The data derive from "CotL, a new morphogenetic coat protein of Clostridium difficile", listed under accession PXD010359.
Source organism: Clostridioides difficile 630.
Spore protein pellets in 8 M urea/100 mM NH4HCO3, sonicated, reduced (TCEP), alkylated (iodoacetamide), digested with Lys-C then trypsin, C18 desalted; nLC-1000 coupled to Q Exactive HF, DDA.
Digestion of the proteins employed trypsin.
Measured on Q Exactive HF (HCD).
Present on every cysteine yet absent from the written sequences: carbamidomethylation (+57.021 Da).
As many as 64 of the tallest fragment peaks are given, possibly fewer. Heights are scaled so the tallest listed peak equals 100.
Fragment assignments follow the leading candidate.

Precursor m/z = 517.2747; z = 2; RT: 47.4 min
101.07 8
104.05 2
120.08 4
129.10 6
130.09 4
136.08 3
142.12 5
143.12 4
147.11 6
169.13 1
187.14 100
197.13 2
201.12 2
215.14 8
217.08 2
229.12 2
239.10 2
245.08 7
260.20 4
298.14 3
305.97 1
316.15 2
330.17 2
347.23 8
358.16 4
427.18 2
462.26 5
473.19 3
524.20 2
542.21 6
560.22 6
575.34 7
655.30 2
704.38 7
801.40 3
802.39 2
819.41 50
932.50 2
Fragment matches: 187.14 a2; 819.41 y7; 347.23 y3; 215.14 b2; 245.08 internal-DE; 704.38 y6; 575.34 y5; 147.11 y1; 129.10 y1-H2O; 462.26 y4; 358.16 internal-IDE; 130.09 y1-NH3; 260.20 y2; 298.14 internal-LDS-H2O; 801.40 y7-H2O; 473.19 internal-DELD; 229.12 internal-ID; 217.08 internal-DE-CO; 316.15 internal-LDS; 802.39 y7-NH3; 932.50 y8; 330.17 b3; 197.13 b2-H2O; 201.12 internal-SI
Best candidate: TIDELDSIK
Posterior probability: 99%
Modified residues: none
Elemental formula: C44H76N10O18
Theoretical neutral mass: 1032.5339 Da
Precursor mass error: +0.9 ppm
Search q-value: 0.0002
Source protein: ABC-type transport system, iron-family extracellular solute-binding protein (CD630_29990, Q184J0)
Residues: 113-121
Protein's organism: Clostridioides difficile
Precursor neutral mass: 1032.535 Da
Order taken from the database: none